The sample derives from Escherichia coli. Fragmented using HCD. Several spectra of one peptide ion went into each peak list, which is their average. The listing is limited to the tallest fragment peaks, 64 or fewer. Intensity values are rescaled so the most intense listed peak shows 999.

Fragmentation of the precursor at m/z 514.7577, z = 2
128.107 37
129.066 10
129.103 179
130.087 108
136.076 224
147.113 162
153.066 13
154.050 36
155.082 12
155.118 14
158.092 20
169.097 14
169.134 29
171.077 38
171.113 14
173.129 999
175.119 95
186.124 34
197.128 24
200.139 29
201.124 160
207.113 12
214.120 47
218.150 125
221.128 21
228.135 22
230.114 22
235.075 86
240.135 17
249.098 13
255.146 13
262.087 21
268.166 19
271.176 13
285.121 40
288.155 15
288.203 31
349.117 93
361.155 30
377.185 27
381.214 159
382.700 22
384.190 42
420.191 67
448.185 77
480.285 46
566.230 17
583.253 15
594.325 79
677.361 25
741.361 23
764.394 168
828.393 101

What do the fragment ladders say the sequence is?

Precursor: m/z 514.7577; charge: 2+; neutral mass: 1027.501 Da.

y ladder, read from the C-terminal end, beginning with water plus a proton (19.018):
y1 147.113: +128.095 = K
y2 218.150: +71.037 = A
y3 381.214: +163.064 = Y
y4 480.285: +99.071 = V
y5 594.325: +114.040 = N
y6 741.361: +147.036 = M(+15.99)
y7 828.393: +87.032 = S
From the end of the y ladder to the whole peptide (MH+): 200.12 = a gap that could be L/I + S, or T + V

b series | from N-terminus | start H+ (1.007):
b2 201.124: +200.117 = a gap that could be L/I + S, or T + V
b3 288.155: +87.031 = S

That gives [gap 200.117]SM[+15.9949]NVYAK; these steps do not settle the rest.

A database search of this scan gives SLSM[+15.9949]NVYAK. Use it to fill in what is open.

- SL: calculated 200.116, observed 200.117
Peptide mass: 1027.501 Da (calculated).

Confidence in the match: very high
Fragment annotation: 129.103 [y1-H2O+] | 130.087 [y1-NH3+] | 136.076 [Imm-Y] | 147.113 [y1+] | 173.129 [a2+] | 186.124 [int(NV-CO)] | 200.139 [y2-H2O+] | 201.124 [b2+] | 214.120 [int(NV)] | 218.150 [y2+] | 235.075 [int(SM[+15.9949])] | 262.087 [int(M[+15.9949]N)] | 288.155 [b3+] | 349.117 [int(SM[+15.9949]N)] | 361.155 [int(M[+15.9949]NV)] | 377.185 [int(NVY)] | 381.214 [y3+] | 448.185 [int(SM[+15.9949]NV)] | 480.285 [y4+] | 594.325 [y5+] | 677.361 [y6-CH4SO+] | 741.361 [y6+] | 764.394 [y7-CH4SO+] | 828.393 [y7+]